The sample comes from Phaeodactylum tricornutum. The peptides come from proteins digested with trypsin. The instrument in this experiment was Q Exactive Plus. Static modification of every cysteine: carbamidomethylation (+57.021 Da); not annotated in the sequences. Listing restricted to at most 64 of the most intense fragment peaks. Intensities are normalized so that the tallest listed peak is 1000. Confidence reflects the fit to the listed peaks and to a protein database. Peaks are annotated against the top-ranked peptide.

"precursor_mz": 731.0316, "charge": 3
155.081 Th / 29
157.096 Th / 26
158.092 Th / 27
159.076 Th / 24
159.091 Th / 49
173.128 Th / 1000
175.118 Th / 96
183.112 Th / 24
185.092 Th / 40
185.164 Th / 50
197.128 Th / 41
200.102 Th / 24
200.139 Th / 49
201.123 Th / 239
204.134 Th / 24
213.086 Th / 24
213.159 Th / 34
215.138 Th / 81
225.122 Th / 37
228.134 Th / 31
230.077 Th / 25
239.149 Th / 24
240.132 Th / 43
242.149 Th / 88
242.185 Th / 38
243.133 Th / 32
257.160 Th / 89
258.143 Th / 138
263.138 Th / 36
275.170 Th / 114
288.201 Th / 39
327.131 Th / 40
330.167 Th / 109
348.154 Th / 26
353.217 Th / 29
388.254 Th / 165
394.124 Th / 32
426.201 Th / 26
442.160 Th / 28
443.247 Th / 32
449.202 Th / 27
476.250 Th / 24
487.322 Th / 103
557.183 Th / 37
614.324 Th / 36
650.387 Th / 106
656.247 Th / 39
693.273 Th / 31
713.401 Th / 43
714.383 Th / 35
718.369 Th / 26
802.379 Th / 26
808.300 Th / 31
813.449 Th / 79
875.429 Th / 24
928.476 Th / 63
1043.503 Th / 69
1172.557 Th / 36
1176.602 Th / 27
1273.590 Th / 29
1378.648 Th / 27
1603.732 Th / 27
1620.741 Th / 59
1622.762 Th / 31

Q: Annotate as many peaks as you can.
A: 157.096 internal PS-CO | 173.128 a2 | 183.112 b2-H2O | 185.092 internal PS | 185.164 internal VI-CO | 201.123 b2 | 213.159 internal VI | 215.138 internal IE-CO | 225.122 internal IE-H2O | 242.149 internal IQ | 242.185 internal IK | 243.133 internal IE | 257.160 y2-H2O | 258.143 y2-NH3 | 263.138 internal YV | 275.170 y2 | 327.131 internal YY | 330.167 b3 | 348.154 internal PSY | 388.254 y3 | 394.124 internal DDY | 426.201 internal YYV | 442.160 internal DYY | 443.247 b4 | 449.202 internal PSYT | 476.250 internal KPSY | 487.322 y4 | 557.183 internal DDYY | 650.387 y5 | 693.273 internal PSYTED | 813.449 y6 | 928.476 y7 | 1043.503 y8 | 1172.557 y9 | 1273.590 y10 | 1378.648 b12 | 1603.732 y13-NH3 | 1620.741 y13

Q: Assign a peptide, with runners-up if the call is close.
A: SIEIKPSYTEDDYYVIQK
Confidence: very high, 99%

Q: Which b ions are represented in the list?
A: b2, b3, b4 and b12.

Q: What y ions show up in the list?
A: y2, y3, y4, y5, y6, y7, y8, y9, y10 and y13.